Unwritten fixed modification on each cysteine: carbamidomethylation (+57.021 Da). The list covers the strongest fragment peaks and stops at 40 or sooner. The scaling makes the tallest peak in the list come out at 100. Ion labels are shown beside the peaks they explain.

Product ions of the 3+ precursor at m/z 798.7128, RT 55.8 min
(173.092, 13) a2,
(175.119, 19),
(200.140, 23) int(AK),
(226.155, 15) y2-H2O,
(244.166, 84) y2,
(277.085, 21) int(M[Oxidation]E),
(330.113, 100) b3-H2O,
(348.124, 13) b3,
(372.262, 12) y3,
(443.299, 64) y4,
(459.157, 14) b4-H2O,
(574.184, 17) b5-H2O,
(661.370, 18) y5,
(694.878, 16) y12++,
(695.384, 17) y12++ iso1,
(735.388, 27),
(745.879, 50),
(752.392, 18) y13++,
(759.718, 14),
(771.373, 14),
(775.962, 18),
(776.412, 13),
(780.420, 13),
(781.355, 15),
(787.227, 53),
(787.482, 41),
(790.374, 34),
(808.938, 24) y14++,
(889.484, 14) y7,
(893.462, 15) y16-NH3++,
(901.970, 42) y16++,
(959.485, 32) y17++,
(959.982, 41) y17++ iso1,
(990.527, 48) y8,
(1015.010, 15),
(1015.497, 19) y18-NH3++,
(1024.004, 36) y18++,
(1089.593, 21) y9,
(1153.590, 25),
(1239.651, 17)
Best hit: EAM[Oxidation]EDGEIDGNKVTLDW[Dioxidation]AKPK
Certainty: 0.90
Other possibilities: nothing close
Modified residues: oxidation on M3 and dioxidation on W17 | Formula: C101H160N26O39S | Precursor mass error: +4.5 ppm | Share of listed intensity explained: 67% | Bond coverage: 13 of 20 | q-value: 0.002 | Source protein: Nucleolin (NCL, P19338) | Position in protein: 628-648 | Species: Homo sapiens | Order not shown by the fragments: E1-M3, G6-E7, G10-K12, L15-D16, P20-K21

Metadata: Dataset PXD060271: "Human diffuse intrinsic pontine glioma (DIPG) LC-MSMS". Species: Homo sapiens. The proteins underwent trypsin digestion. The measurements used Q Exactive HF as the mass spectrometer and HCD for fragmentation.